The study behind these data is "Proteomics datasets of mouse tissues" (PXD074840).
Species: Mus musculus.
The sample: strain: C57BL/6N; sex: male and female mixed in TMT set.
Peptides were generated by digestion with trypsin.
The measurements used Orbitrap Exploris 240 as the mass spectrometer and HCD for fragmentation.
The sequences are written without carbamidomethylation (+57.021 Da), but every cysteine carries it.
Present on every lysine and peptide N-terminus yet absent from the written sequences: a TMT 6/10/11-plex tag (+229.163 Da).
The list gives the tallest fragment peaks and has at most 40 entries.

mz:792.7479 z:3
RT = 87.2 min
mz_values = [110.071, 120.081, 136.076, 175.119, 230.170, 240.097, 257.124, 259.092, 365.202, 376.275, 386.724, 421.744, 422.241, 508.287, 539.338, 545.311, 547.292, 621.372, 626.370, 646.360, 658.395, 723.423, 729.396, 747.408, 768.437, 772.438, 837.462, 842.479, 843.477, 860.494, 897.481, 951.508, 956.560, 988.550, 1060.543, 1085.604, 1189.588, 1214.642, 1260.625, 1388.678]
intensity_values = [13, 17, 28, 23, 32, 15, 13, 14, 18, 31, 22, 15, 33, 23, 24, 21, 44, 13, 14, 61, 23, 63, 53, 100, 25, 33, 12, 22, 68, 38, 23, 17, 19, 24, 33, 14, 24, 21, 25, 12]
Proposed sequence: ESTVTLQQAEYEFLSFVR
Conf.: 0.99
Also possible: nothing close
Mods: only the fixed ones | Formula: C105[13C]4H167N24[15N]O34 | Cleavages seen: 13 of 17 | Organism: Mus musculus
Identified fragments: 747.408 -> b(5) | 646.360 -> b(4) | 729.396 -> b(5)-H2O | 547.292 -> b(3) | 860.494 -> b(6) | 1060.543 -> y(8) | 230.170 -> intact tag | 136.076 -> immonium Y | 1260.625 -> y(10) | 768.437 -> y(6) | 1189.588 -> y(9) | 988.550 -> b(7) | 175.119 -> y(1) | 508.287 -> y(4) | 897.481 -> y(7) | 842.479 -> b(6)-H2O | 120.081 -> immonium F | 257.124 -> int QQ | 621.372 -> y(5) | 1388.678 -> y(11)
Probable second peptide in the scan: SDLLNALEEVINNPSYK (3+), giving 376.275 -> y(1) | 539.338 -> y(2) | 545.311 -> b(3) | 626.370 -> y(3) | 658.395 -> b(4) | 723.423 -> y(4) | 772.438 -> b(5) | 837.462 -> y(5) | 843.477 -> b(6) | 951.508 -> y(6) | 956.560 -> b(7) | 1085.604 -> b(8) | 1214.642 -> b(9)